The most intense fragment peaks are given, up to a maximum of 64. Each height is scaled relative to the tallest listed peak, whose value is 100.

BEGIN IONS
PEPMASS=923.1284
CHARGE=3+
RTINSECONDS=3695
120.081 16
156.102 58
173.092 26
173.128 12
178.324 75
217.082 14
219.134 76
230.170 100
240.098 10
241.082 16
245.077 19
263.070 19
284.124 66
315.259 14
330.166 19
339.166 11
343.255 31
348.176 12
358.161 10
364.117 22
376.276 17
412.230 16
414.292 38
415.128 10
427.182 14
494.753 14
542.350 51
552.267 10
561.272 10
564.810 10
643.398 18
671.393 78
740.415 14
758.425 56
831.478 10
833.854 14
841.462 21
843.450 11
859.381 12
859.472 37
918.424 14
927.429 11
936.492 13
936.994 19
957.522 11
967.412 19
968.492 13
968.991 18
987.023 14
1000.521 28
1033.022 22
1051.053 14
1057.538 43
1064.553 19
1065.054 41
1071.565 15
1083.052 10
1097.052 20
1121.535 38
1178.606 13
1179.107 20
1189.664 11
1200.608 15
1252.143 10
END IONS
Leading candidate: [TMT6plex]-LAQESTM[Oxidation]DVENDK[Lactyl]QQLDEK[TMT6plex]
Estimated confidence: medium
Ion assignments: {"cleaved tag": 230.170, "a1": 315.259, "b1": 343.255, "internal-LDE": 358.161, "internal-TM[Oxidation]D": 364.117, "y1": 376.276, "b2": 414.292, "b3": 542.350, "a4": 643.398, "b4": 671.393, "b5-H2O": 740.415, "b5": 758.425, "a6": 831.478, "b6-H2O": 841.462, "b6": 859.472, "b8-CH4SO": 1057.538, "b8": 1121.535, "y7": 1189.664}

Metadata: Organism: Mus musculus. Sample details: strain: C57BL/6J; material: quadriceps muscle; extract: TiO2 phosphopeptide enrichment (acetyl-lysine flow-through); sex: male; mixed groups: young, aged, aged + Corylin, pooled reference. Proteins were proteolysed with trypsin. The mass spectrometer used for acquisition was Orbitrap Fusion Lumos.